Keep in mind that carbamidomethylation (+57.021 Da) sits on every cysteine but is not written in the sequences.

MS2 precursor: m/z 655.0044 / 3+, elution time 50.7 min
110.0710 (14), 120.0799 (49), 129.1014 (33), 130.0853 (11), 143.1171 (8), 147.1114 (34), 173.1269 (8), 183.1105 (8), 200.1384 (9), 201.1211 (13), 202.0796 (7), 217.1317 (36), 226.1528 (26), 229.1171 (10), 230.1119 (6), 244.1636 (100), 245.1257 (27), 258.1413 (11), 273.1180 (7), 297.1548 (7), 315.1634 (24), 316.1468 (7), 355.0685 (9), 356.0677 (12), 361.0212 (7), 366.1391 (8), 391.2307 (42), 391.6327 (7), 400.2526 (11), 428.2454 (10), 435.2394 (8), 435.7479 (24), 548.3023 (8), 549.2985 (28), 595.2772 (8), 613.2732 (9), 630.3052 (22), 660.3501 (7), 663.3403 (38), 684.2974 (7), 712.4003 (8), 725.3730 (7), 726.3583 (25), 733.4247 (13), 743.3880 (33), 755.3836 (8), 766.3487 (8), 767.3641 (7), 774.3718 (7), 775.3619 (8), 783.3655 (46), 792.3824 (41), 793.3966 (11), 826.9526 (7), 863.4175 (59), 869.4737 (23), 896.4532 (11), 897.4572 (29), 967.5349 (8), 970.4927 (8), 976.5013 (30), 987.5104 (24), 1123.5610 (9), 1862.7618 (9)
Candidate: LSNISDLPFLAENSAFPK
Reliability: 99%
Error: -9.4 ppm
Explained intensity: 70%
Bonds covered: 14 of 17
Species: Homo sapiens
Neutral mass: 1961.991 Da
Order taken from the database: L1-S2, S5-D6, S14-A15
Peaks accounted for:
* 120.0799 = imm. F
* 129.1014 = y(1)-H2O
* 130.0853 = y(1)-NH3
* 147.1114 = y(1)
* 173.1269 = a(2)
* 183.1105 = b(2)-H2O
* 201.1211 = b(2)
* 202.0796 = int. SN
* 217.1317 = int. PF-CO
* 226.1528 = y(2)-H2O
* 229.1171 = int. DL
* 244.1636 = y(2)
* 245.1257 = int. PF
* 273.1180 = int. NSA
* 297.1548 = b(3)-H2O
* 315.1634 = b(3)
* 316.1468 = int. ISD
* 391.2307 = y(3)
* 400.2526 = a(4)
* 428.2454 = b(4)
* 549.2985 = y(5)
* 613.2732 = b(6)-NH3
* 630.3052 = b(6)
* 663.3403 = y(6)
* 725.3730 = b(7)-H2O
* 726.3583 = b(7)-NH3
* 743.3880 = b(7)
* 774.3718 = y(7)-H2O
* 775.3619 = y(7)-NH3
* 792.3824 = y(7)
* 863.4175 = y(8)
* 976.5013 = y(9)
* 987.5104 = b(9)
* 1123.5610 = y(10)

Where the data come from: Organism: Homo sapiens. Dissociation method: HCD.